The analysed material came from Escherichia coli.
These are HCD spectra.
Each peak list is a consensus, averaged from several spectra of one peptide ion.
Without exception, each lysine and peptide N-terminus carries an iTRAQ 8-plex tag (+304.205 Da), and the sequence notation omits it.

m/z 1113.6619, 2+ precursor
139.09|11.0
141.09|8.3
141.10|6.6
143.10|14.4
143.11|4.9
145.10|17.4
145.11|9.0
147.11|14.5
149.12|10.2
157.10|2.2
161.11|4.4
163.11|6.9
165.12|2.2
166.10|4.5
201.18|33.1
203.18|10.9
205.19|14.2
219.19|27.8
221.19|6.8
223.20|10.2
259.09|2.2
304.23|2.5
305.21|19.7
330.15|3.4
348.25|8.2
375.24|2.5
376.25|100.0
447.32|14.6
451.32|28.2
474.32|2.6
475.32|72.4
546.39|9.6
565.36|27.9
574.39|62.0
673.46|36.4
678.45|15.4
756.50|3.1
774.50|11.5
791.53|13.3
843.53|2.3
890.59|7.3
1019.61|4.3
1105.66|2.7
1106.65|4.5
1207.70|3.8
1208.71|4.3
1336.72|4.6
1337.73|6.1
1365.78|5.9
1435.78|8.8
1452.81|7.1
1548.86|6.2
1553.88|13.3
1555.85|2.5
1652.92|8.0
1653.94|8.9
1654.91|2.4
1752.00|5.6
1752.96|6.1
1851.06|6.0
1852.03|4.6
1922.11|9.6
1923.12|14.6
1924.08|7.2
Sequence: AVVVTSGTTSEVLLNK
Confidence: 0.99
Runners-up: nothing close
Formula: C84[13C]14H172N24[15N]2O31
Protein match: Glutamate/aspartate import solute-binding protein (gltI, P37902)
Position in protein: 155-170
Order not fixed by the main ion series: G7-T8
Ions assigned:
376.25 → b1
475.32 → b2
574.39 → b3
673.46 → b4
451.32 → y1
565.36 → y2
305.21 → tag ion
678.45 → y3
447.32 → a2
791.53 → y4
1553.88 → y12
774.50 → b5
546.39 → a3
1653.94 → y13 iso1
1435.78 → b12
348.25 → a1
1652.92 → y13
890.59 → y5
1452.81 → y11
1548.86 → b13
1337.73 → b11 iso1
1851.06 → y15
1365.78 → y10
1752.00 → y14
1336.72 → b11
1852.03 → y15 iso1
1106.65 → y7
1208.71 → b10 iso1
1019.61 → b8
1207.70 → b10
756.50 → b5-H2O
843.53 → b6-H2O